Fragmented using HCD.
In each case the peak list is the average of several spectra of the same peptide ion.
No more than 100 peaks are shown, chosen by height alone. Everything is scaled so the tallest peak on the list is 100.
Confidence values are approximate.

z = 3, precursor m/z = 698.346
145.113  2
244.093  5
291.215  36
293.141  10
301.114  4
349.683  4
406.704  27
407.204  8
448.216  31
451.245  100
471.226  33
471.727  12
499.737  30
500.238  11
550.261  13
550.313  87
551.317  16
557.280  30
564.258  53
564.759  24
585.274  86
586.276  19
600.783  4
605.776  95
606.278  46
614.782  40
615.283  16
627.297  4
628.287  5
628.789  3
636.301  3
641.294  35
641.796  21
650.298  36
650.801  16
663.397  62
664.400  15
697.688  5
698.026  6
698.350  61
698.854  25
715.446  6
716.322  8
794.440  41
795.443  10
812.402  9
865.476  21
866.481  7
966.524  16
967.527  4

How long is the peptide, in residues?
Number of residues: 16.

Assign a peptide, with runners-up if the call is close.
(+144.10)-SSEHINEGETAMLVC(+57.02)K(+144.10) (very strong)

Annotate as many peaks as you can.
internal-NE (244.09); y1 (291.22); b4(2+) (293.14); internal-NEG (301.11); b5(2+) (349.68); b6(2+) (406.70); b6(2+) M+1 (407.20); b3 (448.22); y2 (451.25); b7(2+) (471.23); b7(2+) M+1 (471.73); b8(2+) (499.74); b8(2+) M+1 (500.24); y3 (550.31); y3 M+1 (551.32); a4 (557.28); b9(2+) (564.26); b9(2+) M+1 (564.76); b4 (585.27); b4 M+1 (586.28); b10-H2O(2+) (605.78); b10-H2O(2+) M+1 (606.28); b10(2+) (614.78); b10(2+) M+1 (615.28); b11(2+) (650.30); b11(2+) M+1 (650.80); y4 (663.40); y4 M+1 (664.40); precursor(3+) (698.35); y5 (794.44); y5 M+1 (795.44); b6 (812.40); y6 (865.48); y6 M+1 (866.48); y7 (966.52); y7 M+1 (967.53)